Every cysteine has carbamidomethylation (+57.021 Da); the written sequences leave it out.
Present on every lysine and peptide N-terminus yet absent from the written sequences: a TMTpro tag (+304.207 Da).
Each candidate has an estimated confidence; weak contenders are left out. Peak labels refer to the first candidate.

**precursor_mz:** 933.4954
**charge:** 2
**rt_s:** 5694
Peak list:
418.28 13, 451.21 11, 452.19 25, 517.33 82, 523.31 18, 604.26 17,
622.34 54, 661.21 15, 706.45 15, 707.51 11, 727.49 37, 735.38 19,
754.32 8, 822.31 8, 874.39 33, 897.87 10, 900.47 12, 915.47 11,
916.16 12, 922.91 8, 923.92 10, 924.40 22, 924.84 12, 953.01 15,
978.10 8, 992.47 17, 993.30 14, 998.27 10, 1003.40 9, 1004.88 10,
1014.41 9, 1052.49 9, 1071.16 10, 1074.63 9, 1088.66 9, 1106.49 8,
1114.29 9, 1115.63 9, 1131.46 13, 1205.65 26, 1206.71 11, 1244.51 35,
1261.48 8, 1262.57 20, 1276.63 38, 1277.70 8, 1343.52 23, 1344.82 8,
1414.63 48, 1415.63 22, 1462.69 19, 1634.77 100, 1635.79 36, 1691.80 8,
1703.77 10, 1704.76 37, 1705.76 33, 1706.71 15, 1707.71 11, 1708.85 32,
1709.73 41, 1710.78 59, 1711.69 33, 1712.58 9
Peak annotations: 452.19 = b1, 523.31 = b2, 604.26 = b3-H2O, 622.34 = b3, 661.21 = y6, 735.38 = b4, 874.39 = y8, 924.40 = precursor-H2O^2, 992.47 = b6, 1003.40 = y9, 1106.49 = b7, 1131.46 = y10, 1205.65 = b8, 1206.71 = b8 M+1, 1244.51 = y11, 1276.63 = b9, 1277.70 = b9 M+1, 1343.52 = y12, 1414.63 = y13, 1415.63 = y13 M+1, 1462.69 = b10, 1634.77 = b12, 1635.79 = b12 M+1, 1691.80 = b13
Sequence: FAVLQENVAWGN[Deamidated]GR [98%]
Modified residues: deamidation on N12
Formula: C78[13C]7H129N21[15N]2O24
Theoretical neutral mass: 1864.9756 Da
Error: +0.3 ppm
Share of listed intensity explained: 47%
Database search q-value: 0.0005
Order not fixed by the main ion series: G11-N12

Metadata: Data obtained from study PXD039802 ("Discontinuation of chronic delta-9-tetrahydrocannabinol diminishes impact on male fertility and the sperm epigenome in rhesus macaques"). Sample from Macaca mulatta. The sample: run type: fraction series; material: seminal fluid; mixed conditions: pre-THC, moderate THC, heavy THC and post-discontinuation samples plus pooled reference. Cleavage enzyme: trypsin. Instrument | Orbitrap Fusion. Expect fragment mass errors of up to 0.5 m/z.